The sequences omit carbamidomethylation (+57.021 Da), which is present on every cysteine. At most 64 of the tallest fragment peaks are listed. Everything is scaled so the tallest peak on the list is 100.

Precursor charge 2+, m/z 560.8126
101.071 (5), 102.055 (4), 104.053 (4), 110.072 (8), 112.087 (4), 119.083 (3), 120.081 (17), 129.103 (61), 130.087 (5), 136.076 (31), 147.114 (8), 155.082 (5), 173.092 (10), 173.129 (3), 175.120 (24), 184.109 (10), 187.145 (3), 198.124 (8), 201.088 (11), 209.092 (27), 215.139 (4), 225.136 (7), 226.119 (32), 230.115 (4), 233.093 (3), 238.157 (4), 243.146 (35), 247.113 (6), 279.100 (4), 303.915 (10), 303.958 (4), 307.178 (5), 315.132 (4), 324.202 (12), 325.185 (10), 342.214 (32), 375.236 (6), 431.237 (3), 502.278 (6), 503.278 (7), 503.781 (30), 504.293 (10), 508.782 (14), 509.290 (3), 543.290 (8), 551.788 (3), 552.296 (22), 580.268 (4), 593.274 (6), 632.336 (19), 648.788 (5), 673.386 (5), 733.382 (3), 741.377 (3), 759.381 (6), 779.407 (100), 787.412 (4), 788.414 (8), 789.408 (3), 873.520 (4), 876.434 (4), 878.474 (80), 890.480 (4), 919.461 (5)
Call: NKVFQESLR (very strong, 99%)
Modifications: none
Elemental formula: C49H81N15O15
Calculated mass: 1119.6037 Da
Precursor error: +6.2 ppm
Share of listed intensity explained: 51%
Cleavages seen: 5 of 8
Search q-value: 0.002
Observed mass: 1119.611 Da
Ions assigned:
101.071 5 imm Q
102.055 4 imm E
104.053 4 ?
110.072 8 ?
112.087 4 imm R-NH3
119.083 3 ?
120.081 17 imm F
129.103 61 ?
130.087 5 ?
136.076 31 ?
147.114 8 ?
155.082 5 ?
173.092 10 ?
173.129 3 ?
175.120 24 y1
184.109 10 ?
187.145 3 ?
198.124 8 ?
201.088 11 ?
209.092 27 ?
215.139 4 ?
225.136 7 b2-H2O
226.119 32 b2-NH3
230.115 4 ?
233.093 3 ?
238.157 4 ?
243.146 35 b2
247.113 6 ?
279.100 4 ?
303.915 10 ?
303.958 4 ?
307.178 5 ?
315.132 4 ?
324.202 12 b3-H2O
325.185 10 b3-NH3
342.214 32 b3
375.236 6 y3
431.237 3 ?
502.278 6 ?
503.278 7 ?
503.781 30 ?
504.293 10 ?
508.782 14 ?
509.290 3 ?
543.290 8 ?
551.788 3 ?
552.296 22 prec-NH3^2+
580.268 4 ?
593.274 6 ?
632.336 19 y5
648.788 5 ?
673.386 5 ?
733.382 3 ?
741.377 3 ?
759.381 6 ?
779.407 100 y6
787.412 4 ?
788.414 8 ?
789.408 3 ?
873.520 4 ?
876.434 4 ?
878.474 80 y7
890.480 4 ?
919.461 5 ?

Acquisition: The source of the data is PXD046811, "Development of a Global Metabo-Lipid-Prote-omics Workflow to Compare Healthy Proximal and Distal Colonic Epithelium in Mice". Species sampled: Mus musculus. Conditions of this sample: genotype: wild type; health: healthy. Protein cleavage by trypsin. Mass spectrometer Q Exactive HF-X, fragmentation HCD.